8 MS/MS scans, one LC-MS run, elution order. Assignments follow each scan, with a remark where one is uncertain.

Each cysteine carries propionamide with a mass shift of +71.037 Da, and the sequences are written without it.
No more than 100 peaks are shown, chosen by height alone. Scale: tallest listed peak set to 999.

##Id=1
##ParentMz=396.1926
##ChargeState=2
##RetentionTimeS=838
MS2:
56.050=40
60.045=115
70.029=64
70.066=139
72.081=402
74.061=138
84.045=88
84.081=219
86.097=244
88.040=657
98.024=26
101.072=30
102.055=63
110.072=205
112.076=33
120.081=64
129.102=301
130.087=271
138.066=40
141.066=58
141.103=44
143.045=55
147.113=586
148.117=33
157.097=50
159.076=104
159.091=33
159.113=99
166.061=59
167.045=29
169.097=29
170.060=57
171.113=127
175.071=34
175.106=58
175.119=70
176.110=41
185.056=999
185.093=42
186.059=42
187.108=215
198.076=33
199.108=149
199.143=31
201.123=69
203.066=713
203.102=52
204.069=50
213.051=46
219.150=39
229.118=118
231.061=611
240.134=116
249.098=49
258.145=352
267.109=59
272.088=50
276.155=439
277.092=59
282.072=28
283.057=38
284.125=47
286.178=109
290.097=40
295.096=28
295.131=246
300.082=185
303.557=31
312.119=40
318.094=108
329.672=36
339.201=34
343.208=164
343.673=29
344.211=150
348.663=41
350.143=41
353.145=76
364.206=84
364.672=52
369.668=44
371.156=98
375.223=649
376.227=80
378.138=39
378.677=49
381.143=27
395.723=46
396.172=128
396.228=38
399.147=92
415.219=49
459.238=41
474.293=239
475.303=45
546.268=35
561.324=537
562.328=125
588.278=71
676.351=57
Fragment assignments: nothing assigned
Peptide candidates: no peptide assigned

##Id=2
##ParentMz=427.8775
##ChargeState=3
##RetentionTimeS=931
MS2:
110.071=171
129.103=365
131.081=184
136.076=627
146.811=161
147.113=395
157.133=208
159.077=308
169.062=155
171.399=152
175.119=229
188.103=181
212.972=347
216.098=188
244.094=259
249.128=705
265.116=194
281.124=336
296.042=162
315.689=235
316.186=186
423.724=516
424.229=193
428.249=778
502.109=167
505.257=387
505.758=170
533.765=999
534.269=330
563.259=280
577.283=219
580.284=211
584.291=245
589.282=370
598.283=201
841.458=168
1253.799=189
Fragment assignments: 175.119 y1 +R, 315.689 y5++, 423.724 y7++ +TD, 505.257 y8++ +Y, 533.765 y9++ +G, 584.291 y10++ +T, 216.098 b2 +NT, 188.103 a2, 136.076 imm. Y, 424.229 y7++ 13C, 505.758 y8++ 13C, 534.269 y9++ 13C
Peptide candidates:
1) NTGYTDRPTTR 98%
Molecular formula: C52H84N18O20; Precursor error: -0.2 ppm; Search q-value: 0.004

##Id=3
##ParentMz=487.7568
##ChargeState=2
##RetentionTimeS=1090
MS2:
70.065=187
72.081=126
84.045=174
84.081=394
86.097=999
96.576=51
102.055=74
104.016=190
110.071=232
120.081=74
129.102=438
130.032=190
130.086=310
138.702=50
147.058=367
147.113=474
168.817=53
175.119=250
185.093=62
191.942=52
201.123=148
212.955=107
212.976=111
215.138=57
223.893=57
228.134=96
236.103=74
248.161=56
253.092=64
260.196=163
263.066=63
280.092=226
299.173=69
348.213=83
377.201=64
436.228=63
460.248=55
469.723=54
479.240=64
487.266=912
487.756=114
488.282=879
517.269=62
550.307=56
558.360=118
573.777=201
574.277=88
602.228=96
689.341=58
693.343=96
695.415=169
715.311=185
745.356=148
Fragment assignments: nothing assigned
Peptide candidates: unidentified

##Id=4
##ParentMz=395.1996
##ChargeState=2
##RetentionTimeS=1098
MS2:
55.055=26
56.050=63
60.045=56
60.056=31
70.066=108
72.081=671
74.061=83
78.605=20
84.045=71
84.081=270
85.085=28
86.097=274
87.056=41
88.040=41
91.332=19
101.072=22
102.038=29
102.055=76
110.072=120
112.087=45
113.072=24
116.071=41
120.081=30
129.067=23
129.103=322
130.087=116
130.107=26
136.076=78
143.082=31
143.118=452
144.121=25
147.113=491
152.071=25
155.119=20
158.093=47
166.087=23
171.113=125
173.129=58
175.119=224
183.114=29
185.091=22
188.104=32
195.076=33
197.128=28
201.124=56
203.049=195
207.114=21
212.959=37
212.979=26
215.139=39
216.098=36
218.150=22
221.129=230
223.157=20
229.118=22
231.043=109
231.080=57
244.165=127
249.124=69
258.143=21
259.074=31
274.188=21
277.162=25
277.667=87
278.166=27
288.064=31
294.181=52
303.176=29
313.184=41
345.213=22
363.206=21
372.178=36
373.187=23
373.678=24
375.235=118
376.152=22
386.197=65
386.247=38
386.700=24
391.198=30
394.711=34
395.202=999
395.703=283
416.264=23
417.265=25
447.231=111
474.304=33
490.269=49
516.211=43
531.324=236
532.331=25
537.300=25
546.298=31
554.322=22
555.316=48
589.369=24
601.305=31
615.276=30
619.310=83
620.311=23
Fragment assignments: nothing assigned
Peptide candidates: no confident match

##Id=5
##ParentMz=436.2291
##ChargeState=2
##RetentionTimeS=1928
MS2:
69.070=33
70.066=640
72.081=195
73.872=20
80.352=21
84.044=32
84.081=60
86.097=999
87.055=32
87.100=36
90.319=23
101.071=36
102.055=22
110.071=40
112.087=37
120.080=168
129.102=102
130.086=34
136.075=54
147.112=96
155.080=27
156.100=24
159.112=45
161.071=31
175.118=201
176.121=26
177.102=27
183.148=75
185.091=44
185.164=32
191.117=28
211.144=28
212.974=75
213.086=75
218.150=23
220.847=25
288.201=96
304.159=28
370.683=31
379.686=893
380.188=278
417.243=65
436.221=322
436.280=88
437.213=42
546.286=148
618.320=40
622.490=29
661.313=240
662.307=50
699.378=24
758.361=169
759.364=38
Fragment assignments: 175.118 y1 +R, 288.201 y2 +L, 417.243 y3 +E, 546.286 y4 +E, 661.313 y5 +D, 758.361 y6 +P, 379.686 y6++, 211.144 b2 +IP, 370.683 y6-H2O++, 183.148 a2, 185.091 internal PD-CO, 213.086 internal PD, 70.066 imm. P, 84.044 imm. E-H2O, 86.097 imm. L/I, 102.055 imm. E, 112.087 imm. R-NH3, 87.100 imm. L/I 13C, 176.121 y1 13C, 380.188 y6++ 13C, 759.364 y6 13C
Peptide candidates:
1) IPDEELR 95%
Molecular formula: C37H62N10O14; Precursor error: -1.2 ppm; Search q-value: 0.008

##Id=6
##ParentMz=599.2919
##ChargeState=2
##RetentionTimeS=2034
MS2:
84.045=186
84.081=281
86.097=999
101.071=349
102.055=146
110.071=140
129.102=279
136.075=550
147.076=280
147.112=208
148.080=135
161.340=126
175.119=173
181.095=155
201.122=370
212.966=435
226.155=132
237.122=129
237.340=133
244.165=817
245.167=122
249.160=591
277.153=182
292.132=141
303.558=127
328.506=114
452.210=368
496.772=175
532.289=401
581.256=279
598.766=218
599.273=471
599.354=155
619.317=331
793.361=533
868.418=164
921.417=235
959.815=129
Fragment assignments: 175.119 y1 +R, 532.289 y4 +PPY, 619.317 y5 +S, 793.361 y6 +C, 921.417 y7 +Q, 277.153 b2 +IY, 452.210 y7-H2O++, 249.160 a2, 84.045 imm. Q-NH3, 86.097 imm. L/I, 101.071 imm. Q, 136.075 imm. Y
Peptide candidates:
1) IYQCSPPYR 90%
Molecular formula: C54H80N14O15S; Precursor error: +3.7 ppm; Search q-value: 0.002

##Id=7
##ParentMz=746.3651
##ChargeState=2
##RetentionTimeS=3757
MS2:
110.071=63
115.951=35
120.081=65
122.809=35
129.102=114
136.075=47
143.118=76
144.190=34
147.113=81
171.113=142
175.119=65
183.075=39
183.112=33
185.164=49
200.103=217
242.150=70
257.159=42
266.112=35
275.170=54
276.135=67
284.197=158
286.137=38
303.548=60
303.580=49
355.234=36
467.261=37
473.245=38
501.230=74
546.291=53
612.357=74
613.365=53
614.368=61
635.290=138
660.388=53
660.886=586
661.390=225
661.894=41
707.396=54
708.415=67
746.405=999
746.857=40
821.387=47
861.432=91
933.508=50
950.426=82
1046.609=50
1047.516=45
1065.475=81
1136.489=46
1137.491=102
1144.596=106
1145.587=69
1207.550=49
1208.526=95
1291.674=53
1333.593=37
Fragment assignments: nothing assigned
Peptide candidates: no reliable match

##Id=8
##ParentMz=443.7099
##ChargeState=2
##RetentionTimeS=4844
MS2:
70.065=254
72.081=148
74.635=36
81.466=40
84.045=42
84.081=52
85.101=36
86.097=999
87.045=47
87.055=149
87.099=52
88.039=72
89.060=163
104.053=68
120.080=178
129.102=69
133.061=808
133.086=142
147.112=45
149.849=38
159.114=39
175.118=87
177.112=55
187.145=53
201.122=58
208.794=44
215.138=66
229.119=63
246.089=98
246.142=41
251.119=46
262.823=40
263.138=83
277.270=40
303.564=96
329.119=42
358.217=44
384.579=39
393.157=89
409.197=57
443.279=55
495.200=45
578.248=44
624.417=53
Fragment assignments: nothing assigned
Peptide candidates: none found

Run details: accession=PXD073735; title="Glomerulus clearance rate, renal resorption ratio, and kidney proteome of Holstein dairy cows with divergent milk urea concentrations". Sample: Bos taurus. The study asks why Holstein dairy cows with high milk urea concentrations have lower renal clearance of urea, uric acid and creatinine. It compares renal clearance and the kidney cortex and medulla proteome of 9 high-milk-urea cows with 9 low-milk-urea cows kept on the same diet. Digestion enzyme: trypsin. Measurements were performed with Q Exactive HF as the instrument.